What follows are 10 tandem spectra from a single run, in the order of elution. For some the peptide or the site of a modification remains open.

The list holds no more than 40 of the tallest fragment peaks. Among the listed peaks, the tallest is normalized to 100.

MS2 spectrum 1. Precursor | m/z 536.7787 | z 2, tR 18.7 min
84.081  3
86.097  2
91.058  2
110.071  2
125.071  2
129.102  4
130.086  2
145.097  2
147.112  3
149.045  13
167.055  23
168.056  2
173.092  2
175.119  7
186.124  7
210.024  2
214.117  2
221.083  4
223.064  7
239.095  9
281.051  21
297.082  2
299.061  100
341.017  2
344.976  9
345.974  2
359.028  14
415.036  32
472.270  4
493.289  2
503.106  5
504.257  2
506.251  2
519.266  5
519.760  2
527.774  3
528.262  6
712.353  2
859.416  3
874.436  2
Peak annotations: none
Best match: no peptide assigned

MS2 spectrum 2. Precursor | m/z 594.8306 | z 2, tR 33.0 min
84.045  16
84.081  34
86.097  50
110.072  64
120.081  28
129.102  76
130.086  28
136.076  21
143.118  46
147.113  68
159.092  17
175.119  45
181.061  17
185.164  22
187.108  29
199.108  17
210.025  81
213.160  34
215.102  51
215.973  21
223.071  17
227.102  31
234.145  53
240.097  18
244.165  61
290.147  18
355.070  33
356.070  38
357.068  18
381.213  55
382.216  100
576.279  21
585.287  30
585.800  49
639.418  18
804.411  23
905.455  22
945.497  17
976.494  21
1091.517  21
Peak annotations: none
Best match: unknown

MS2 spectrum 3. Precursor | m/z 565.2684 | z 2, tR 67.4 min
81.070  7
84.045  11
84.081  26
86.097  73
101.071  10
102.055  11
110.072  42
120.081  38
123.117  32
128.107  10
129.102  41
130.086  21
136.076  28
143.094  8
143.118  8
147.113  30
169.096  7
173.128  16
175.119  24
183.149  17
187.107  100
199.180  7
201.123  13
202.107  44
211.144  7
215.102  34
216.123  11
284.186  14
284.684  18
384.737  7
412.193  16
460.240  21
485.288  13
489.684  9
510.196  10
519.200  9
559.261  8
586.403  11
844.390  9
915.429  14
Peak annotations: immonium Q-NH3 at 84.05; immonium L/I at 86.10; immonium Q at 101.07; immonium H at 110.07; immonium F at 120.08; a2 at 187.11; b2 at 215.10; y3 at 412.19; y4 at 559.26; y7 at 844.39; y8 at 915.43
Best match: DVAGDIFHQQ (confidence 0.60); anything else (confidence 0.40)

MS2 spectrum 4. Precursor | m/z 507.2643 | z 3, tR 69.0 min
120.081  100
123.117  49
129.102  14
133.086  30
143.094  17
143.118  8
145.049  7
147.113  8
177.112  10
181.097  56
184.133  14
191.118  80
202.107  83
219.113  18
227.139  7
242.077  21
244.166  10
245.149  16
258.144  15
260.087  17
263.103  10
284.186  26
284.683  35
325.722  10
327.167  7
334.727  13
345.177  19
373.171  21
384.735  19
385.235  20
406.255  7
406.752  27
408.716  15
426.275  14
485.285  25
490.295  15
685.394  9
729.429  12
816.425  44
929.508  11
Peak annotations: immonium F at 120.08; y1-H2O at 129.10; y1 at 147.11; a2 at 191.12; b2 at 219.11; internal-DSG-H2O at 242.08; internal-SGI at 258.14; internal-DSG at 260.09; internal-DSGI at 373.17; y7^2 at 408.72; y7 at 816.43; y8 at 929.51
Best match: AFDSGIIPMEVVNK (confidence 0.40); anything else (confidence 0.60)

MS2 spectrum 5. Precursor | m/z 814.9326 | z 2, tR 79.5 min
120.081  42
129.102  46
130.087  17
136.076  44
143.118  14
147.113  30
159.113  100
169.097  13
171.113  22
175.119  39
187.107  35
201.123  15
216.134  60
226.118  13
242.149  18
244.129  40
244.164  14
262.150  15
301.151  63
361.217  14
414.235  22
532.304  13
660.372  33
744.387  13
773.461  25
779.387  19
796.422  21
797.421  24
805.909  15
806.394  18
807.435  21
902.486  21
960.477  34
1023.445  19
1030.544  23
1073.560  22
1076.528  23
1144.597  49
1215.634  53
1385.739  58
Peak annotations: internal-GL-CO at 143.12; internal-VS-CO at 159.11; internal-VS-H2O at 169.10; internal-GL at 171.11; y1 at 175.12; internal-VS at 187.11; a2 at 216.13; b2-H2O at 226.12; internal-GLA at 242.15; b2 at 244.13; y2 at 262.15; b3 at 301.15; y3 at 361.22; b4 at 414.24; y6 at 660.37; y8 at 902.49; y9 at 1030.54; y10 at 1144.60; y11 at 1215.63; y13 at 1385.74
Best match: [Carbamidomethyl]-SVGLANQELAEVVSR (confidence 0.60); anything else (confidence 0.40)

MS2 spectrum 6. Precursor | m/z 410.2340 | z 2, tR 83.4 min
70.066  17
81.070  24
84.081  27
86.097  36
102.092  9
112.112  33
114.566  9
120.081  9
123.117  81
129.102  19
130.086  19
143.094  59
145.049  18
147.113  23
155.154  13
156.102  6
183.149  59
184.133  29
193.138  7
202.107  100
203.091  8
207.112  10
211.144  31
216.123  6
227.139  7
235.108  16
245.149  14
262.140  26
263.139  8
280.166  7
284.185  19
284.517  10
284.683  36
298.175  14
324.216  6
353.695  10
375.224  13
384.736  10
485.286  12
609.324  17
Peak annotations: immonium K-NH3 at 84.08; immonium L/I at 86.10; a1 at 112.11; immonium F at 120.08; y1-H2O at 129.10; y1-NH3 at 130.09; y1 at 147.11; a2 at 183.15; b2 at 211.14; y2 at 262.14; b3-H2O at 280.17; b3 at 298.18; y3 at 375.22; y5 at 609.32
Best match: [Delta:H(2)C(2)]-IASFLDK (confidence 0.85); anything else (confidence 0.15)
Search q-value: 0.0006 | Residues the ladder does not order: I1-A2

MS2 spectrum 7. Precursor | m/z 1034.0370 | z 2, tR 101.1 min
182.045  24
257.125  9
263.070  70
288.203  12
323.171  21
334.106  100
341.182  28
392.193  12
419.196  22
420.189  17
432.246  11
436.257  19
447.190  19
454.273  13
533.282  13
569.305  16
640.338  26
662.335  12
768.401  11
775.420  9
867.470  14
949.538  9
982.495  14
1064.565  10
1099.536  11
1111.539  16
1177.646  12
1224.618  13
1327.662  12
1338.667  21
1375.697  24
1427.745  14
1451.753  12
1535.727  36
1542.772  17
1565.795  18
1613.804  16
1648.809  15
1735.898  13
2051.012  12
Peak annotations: b4-H2O at 323.17; b4 at 341.18; b5-H2O at 436.26; b5 at 454.27; b7 at 640.34; y8 at 949.54; y9 at 1064.57; y10 at 1177.65; y12 at 1427.75; y13 at 1542.77; y14 at 1613.80
Best match: [Delta:H(2)C(2)]-LGGSLADSYLDEGFLLDKK (confidence 0.40); anything else (confidence 0.60)

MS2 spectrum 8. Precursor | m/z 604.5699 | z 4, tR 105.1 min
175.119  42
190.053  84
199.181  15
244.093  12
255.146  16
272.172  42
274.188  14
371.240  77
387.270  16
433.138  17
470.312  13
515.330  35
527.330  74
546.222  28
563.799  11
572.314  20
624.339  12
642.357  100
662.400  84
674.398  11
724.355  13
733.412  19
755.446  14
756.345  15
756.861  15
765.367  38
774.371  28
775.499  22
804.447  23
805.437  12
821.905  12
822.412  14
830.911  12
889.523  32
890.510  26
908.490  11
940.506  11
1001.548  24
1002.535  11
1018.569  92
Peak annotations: none
Best match: not identified

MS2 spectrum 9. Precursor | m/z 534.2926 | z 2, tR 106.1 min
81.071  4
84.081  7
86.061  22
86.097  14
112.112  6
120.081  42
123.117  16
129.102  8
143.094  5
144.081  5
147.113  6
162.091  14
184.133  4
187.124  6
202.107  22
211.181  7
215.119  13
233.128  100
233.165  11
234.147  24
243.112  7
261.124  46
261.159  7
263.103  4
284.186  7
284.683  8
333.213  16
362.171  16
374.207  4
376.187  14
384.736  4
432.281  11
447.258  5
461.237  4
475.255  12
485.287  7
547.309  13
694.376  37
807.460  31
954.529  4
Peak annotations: immonium K-NH3 at 84.08; a1 at 86.06; immonium L/I at 86.10; immonium F at 120.08; y1-H2O at 129.10; y1 at 147.11; a2 at 233.13; internal-FL-CO at 233.17; y2 at 234.15; b2-H2O at 243.11; b2 at 261.12; internal-FL at 261.16; internal-FD at 263.10; y3 at 333.21; internal-FDV at 362.17; b3 at 374.21; internal-LFD at 376.19; y4 at 432.28; internal-FDVV at 461.24; internal-LFDV at 475.26; y5 at 547.31; y6 at 694.38; y7 at 807.46; y8 at 954.53
Best match: [Acetyl]-AFLFDVVSK (confidence 0.85); anything else (confidence 0.15)
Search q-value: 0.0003 | Residues the ladder does not order: none

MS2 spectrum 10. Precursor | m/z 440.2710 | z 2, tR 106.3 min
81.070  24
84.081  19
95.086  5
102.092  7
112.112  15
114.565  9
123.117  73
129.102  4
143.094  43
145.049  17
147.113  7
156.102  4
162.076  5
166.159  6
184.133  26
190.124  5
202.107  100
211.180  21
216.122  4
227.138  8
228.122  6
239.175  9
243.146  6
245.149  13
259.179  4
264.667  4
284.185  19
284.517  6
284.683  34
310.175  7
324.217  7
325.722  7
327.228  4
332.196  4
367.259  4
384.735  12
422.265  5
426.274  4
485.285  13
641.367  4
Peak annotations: immonium K-NH3 at 84.08; y1-H2O at 129.10; y1 at 147.11; a2 at 211.18; b2 at 239.18; y2 at 310.18; y5 at 641.37
Best match: [Delta:H(2)C(2)]-VLIFAYK (confidence 0.35); anything else (confidence 0.65)

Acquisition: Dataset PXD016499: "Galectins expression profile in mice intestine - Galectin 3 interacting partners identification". The material is from Mus musculus. Experimental condition: strain: C57BL/6; material: jejunum enterocytes. The peptides result from digestion with trypsin. These are HCD spectra.